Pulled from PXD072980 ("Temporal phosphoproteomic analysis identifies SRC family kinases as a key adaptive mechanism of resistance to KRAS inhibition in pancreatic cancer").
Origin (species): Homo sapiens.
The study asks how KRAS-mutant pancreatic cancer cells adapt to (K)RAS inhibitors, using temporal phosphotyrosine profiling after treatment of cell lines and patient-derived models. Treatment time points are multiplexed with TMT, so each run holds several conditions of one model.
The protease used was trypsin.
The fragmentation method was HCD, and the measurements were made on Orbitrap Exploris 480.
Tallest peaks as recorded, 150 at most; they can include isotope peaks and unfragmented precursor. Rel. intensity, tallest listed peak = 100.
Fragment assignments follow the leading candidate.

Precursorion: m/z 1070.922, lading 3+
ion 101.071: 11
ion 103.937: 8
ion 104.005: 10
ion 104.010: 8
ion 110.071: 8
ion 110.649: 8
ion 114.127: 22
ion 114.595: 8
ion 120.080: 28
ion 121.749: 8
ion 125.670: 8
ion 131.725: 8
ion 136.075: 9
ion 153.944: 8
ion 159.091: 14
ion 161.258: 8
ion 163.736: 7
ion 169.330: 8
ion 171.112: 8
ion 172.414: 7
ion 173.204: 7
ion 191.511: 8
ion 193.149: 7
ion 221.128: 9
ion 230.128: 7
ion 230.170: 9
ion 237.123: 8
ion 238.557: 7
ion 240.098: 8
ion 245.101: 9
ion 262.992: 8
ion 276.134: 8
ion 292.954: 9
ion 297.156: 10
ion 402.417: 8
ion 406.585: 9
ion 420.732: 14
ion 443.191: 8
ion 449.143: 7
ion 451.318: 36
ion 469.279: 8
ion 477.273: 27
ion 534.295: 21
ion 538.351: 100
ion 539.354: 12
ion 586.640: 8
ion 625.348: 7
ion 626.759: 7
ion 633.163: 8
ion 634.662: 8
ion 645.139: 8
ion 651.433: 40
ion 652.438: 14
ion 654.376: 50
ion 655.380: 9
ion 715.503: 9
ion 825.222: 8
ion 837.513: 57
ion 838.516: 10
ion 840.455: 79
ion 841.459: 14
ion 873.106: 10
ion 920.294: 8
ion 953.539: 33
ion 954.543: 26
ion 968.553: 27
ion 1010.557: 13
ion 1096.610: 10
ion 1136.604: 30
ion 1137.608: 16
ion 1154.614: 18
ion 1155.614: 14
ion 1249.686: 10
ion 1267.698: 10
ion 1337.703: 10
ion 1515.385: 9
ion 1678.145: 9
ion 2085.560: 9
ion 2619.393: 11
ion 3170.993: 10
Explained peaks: 101.071 = immonium Q; 120.080 = immonium F; 136.075 = immonium Y; 159.091 = immonium W; 171.112 = internal-IG; 276.134 = internal-FQ; 451.318 = y1; 538.351 = y2; 539.354 = y2 isotope; 651.433 = y3; 652.438 = y3 isotope; 654.376 = b3; 655.380 = b3 isotope; 837.513 = y4; 838.516 = y4 isotope; 840.455 = b4; 841.459 = b4 isotope; 953.539 = b5; 954.543 = b5 isotope; 968.553 = y5; 1010.557 = b6; 1096.610 = y6; 1136.604 = b8-18; 1137.608 = b8-18 isotope; 1154.614 = b8; 1155.614 = b8 isotope; 1249.686 = b9-18; 1267.698 = b9
What it could be:
1. [TMTpro]-YSVWIGGSILASLSTFQQMWISK[TMTpro]: 99%
Modified residues: a TMTpro tag on the N-terminus and a TMTpro tag on K23; Elemental formula: C138[13C]14H234N30[15N]4O39S; Monoisotopic mass: 3209.7444 Da; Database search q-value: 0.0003; Observed mass: 3209.744 Da; Order not shown by the fragments: Y1-V3, G7-S8, L10-Q17